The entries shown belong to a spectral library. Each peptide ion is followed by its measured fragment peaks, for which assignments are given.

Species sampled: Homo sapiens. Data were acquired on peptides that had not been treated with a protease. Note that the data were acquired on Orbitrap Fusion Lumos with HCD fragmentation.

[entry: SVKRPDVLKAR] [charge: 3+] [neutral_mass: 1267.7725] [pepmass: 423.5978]
110.07,32.1
111.06,3.6
112.09,8.4 "immonium R-NH3"
115.09,8.5
120.08,14.6
127.09,4.0
129.07,6.4
129.10,89.8
130.09,6.5
136.08,14.4
140.12,7.9
141.10,3.6
143.12,6.4
149.02,6.0
154.09,4.2
155.08,5.9
156.08,7.8
157.11,5.0 "y1-H2O"
159.11,44.4 "a2"
167.12,4.1
171.08,3.7
171.11,4.8
172.10,4.6
172.11,3.8
173.13,9.2
175.12,31.6 "y1"
178.21,12.7
178.22,4.2
181.10,3.9
184.14,4.2
187.11,11.2 "b2"
195.11,4.3
201.12,4.5
209.10,4.0
212.14,4.6
213.09,5.5
221.10,3.6
221.96,7.0
226.12,7.5
231.10,5.2
240.13,4.7
244.13,4.3
246.16,6.6 "y2"
269.12,3.6
278.02,8.3
285.20,4.0
297.78,3.8
303.15,37.3
309.16,4.9
317.15,24.1
317.19,19.7
326.15,4.6
342.20,13.8 "b6²⁺"
354.18,4.2
359.69,10.7
374.25,14.1 "y3"
375.23,16.0
380.91,5.0
381.24,7.4
387.15,5.7
390.56,5.1
390.89,12.5
394.59,10.1 "y10³⁺"
396.57,29.7
400.22,6.8
402.24,29.9
405.16,7.5
412.55,5.0
417.90,5.9
417.95,6.5
439.20,5.1
440.84,6.5
441.84,6.8
442.24,5.7
444.23,6.0
463.76,7.4
468.23,6.2
477.80,10.8 "y8²⁺"
487.34,10.1 "y4"
491.51,7.3
497.28,6.1 "int(KRPD)"
498.30,9.9
506.24,5.2
506.81,20.8
510.27,6.4
524.23,4.9
530.30,5.6
533.33,7.5 "y9-NH3²⁺"
538.81,12.4
541.84,100.0 "y9²⁺"
572.85,4.8
586.40,11.1 "y5"
591.38,8.9 "y10²⁺"
605.29,9.3
633.28,30.5
683.38,10.3 "b6"
700.89,4.3
782.45,5.1 "b7"
798.48,9.5 "y7"
1039.50,4.9
$$$$
Estimated confidence: 99%

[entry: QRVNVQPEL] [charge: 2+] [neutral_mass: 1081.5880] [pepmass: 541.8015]
110.07,3.5
115.09,1.4
120.08,5.1
129.07,1.5
129.10,12.8
132.10,3.4 "y1"
136.08,6.3
155.08,2.2
157.13,15.2
165.05,1.7
166.05,11.4
171.08,2.2
175.12,2.9
182.08,2.8
185.13,6.0
185.16,2.1
186.12,2.8
187.14,1.8
199.11,11.3
201.12,2.4
202.11,2.3
209.09,1.5
213.16,1.5
226.12,3.6
227.10,29.2
228.13,2.4
233.13,1.7
241.13,1.5 "b4-NH3²⁺"
243.13,7.2 "y2-H2O"
258.16,1.5
261.14,3.2 "y2"
265.12,6.5
283.14,3.3
285.18,2.3
299.18,5.0 "b5²⁺"
307.69,3.9
322.19,1.7
338.14,1.4
340.19,4.5 "y3-H2O"
341.24,1.5
345.15,3.1
349.21,1.5
354.69,2.2 "b6-NH3²⁺"
356.19,1.5
358.20,44.1 "y3"
363.21,5.5 "b6²⁺"
392.23,2.5
395.73,1.6
400.72,6.9
402.72,2.4 "b7-H2O²⁺"
409.73,6.4
411.73,1.9 "b7²⁺"
426.69,5.0
440.74,2.1
445.27,8.1
449.25,10.7
459.26,7.7
460.24,7.0
468.24,2.7 "y4-H2O"
481.25,1.6 "b4-NH3"
485.25,9.1
497.28,1.9
498.28,7.5 "b4"
505.79,6.3
509.79,9.6
517.26,1.4
524.25,2.4
532.31,1.5
532.80,3.7
561.30,1.6
569.35,9.0 "a5"
577.27,3.1
580.32,4.0 "b5-NH3"
594.30,2.9
596.36,1.6
597.35,17.2 "b5"
598.34,15.4
614.37,3.0
694.35,1.9
697.41,19.0 "a6"
705.37,9.8
707.40,3.6 "b6-H2O"
708.38,6.9 "b6-NH3"
715.30,2.5
725.41,100.0 "b6"
725.89,1.6
727.43,2.1
783.45,14.0
790.46,3.4
800.44,2.2
802.41,1.4
818.45,7.5
822.41,1.4
852.36,3.9
880.47,5.2
889.53,3.8
897.49,22.1
917.52,7.1
934.47,2.4 "b8-NH3"
951.50,5.5 "b8"
$$$$
Estimated confidence: 99%

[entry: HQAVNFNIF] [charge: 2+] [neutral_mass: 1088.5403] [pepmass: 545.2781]
110.07,6.1 "immonium H"
120.08,47.8 "immonium F"
129.10,9.0
136.08,11.3
155.09,2.2
165.05,4.9
166.09,21.3 "y1"
173.13,11.0
175.10,3.6
178.22,2.0
182.08,14.6
183.11,2.5
185.13,2.2
185.16,20.7
197.13,2.1
199.18,6.7
200.10,2.8 "int(QA)"
200.14,6.2 "int(NI-CO)"
201.12,5.8
204.62,6.6
213.16,9.2
214.15,3.4
217.10,2.8
218.62,2.9 "b4²⁺"
219.13,3.6
227.18,3.4
228.13,3.3 "int(NI)"
229.12,2.1
230.15,4.1
233.16,2.7
234.12,2.3 "int(NF-CO)"
242.15,6.7
262.12,15.1 "int(NF)"
266.12,14.2 "b2"
275.64,4.3 "b5²⁺"
279.17,10.6 "y2"
295.16,3.6
318.12,2.2
319.15,2.6 "b3-H2O"
326.66,2.5
330.18,7.0
335.18,2.2
337.16,11.2 "b3"
341.22,9.0
343.23,3.4
349.18,4.9 "b6²⁺"
353.18,2.0
359.13,5.2
375.17,7.0
376.16,3.0 "int(NFN)"
383.69,6.8
397.19,2.0 "b7-H2O²⁺"
397.68,3.8 "b7-NH3²⁺"
430.77,11.8
431.71,3.5
436.23,31.3 "b4"
438.31,2.0
440.23,3.0
456.32,9.1
462.74,7.2 "b8²⁺"
531.32,4.5
533.25,2.5 "b5-NH3"
550.27,64.2 "b5"
550.32,2.0
555.35,2.9
567.35,6.4
569.40,4.8
584.38,6.3
611.35,2.2
637.39,9.0
659.35,2.4
669.34,4.1 "a6"
679.45,2.5
680.32,2.5 "b6-NH3"
680.43,6.1
681.40,4.7
683.45,4.0
697.34,38.6 "b6"
697.46,9.6
712.31,2.4
725.36,2.4
727.37,3.9
750.48,7.7
766.36,3.6
772.47,2.3
778.52,2.8
783.39,6.9 "a7"
793.37,2.9 "b7-H2O"
794.36,12.0 "b7-NH3"
796.53,14.5
811.39,100.0 "b7"
860.52,2.4
861.51,8.3
878.54,7.4
890.44,5.2
890.55,4.0
896.47,3.4 "a8"
907.44,2.7 "b8-NH3"
909.61,4.0
924.47,8.4 "b8"
$$$$
Estimated confidence: 99%